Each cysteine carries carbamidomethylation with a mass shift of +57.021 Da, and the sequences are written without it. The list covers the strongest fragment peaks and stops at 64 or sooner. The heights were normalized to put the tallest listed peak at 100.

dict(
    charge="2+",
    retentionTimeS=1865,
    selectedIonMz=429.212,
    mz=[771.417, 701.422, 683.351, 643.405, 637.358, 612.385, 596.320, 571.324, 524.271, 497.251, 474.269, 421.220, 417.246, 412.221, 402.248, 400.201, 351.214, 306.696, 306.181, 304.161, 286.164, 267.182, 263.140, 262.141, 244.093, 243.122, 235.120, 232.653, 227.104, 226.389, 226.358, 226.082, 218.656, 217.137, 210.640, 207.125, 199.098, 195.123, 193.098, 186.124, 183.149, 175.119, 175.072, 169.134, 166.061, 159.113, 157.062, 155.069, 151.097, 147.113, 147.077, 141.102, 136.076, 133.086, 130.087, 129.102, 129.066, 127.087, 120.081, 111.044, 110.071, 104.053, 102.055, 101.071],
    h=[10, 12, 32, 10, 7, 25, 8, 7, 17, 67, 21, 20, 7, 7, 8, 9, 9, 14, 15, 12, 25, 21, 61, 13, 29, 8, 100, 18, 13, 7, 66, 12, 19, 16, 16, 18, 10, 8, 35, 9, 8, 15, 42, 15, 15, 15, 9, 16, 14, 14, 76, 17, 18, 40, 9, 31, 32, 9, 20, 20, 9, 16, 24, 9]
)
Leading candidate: SSSVPHPF
How sure: almost certain
Mods: none; Calculated mass: 856.4079 Da; Bond coverage: 5 of 7; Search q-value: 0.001; Protein: Rho guanine nucleotide exchange factor 16 (ARHGEF16, Q5VV41); Position in protein: 576-583; Taxon: Homo sapiens; Neutral mass: 856.409 Da; Peptide ends: one end was not made by the enzyme; Order not shown by the fragments: P7-F8
Fragment matches:
263.140	y2
400.201	y3
497.251	y4
596.320	y5
683.351	y6
175.072	b2
157.062	b2-H2O
244.093	b3-H2O
147.077	a2
421.220	int. SVPH
110.071	imm(H)
120.081	imm(F)

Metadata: The sample derives from Homo sapiens. The sample: strain: MCF7; material: cells; extract: pan-14-3-3 immunoprecipitation. The proteins underwent trypsin digestion. The spectra come from Orbitrap Exploris 480, and fragmentation was by HCD.